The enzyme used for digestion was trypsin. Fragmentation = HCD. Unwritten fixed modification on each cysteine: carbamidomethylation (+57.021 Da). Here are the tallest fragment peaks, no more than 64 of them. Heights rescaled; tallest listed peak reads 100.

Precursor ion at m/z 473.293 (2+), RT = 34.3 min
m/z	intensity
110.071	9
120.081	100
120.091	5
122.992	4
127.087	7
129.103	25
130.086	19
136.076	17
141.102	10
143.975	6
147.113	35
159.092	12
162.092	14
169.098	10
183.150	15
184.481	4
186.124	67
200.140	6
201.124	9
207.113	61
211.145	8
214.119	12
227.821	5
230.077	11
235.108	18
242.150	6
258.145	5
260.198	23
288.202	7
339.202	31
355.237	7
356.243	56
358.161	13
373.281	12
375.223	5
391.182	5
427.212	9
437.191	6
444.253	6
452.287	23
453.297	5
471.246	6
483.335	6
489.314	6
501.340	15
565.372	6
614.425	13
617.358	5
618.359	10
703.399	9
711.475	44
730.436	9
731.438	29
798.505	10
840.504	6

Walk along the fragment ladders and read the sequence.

With a charge of 2+, the precursor at m/z 473.293 amounts to 944.571 Da as a neutral molecule.

Reading the y ions from the C-terminus, with water plus a proton (19.018) as the start:
y1 147.113: +128.095 = K
y2 260.198: +113.085 = L/I
y3 373.281: +113.083 = L/I
y4 501.340: +128.059 = Q
y5 614.425: +113.085 = L/I
y6 711.475: +97.050 = P
y7 798.505: +87.030 = S
MH+ exceeds the last y ion by 147.07, corresponding to F

The peptide assignment is FSPIQILK, for which the calculated mass is 944.570 Da. Note that the steps do not separate L from I.

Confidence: almost certain
Peak labels:
120.081 Imm-F
129.103 y1-H2O
130.086 y1-NH3
147.113 y1
183.150 PI-CO internal
207.113 a2
211.145 PI internal
235.108 b2
242.150 IQ internal
260.198 y2
339.202 PIQ internal
355.237 IQI internal
356.243 y6++
373.281 y3
452.287 PIQI internal
501.340 y4
565.372 PIQIL internal
614.425 y5
711.475 y6
798.505 y7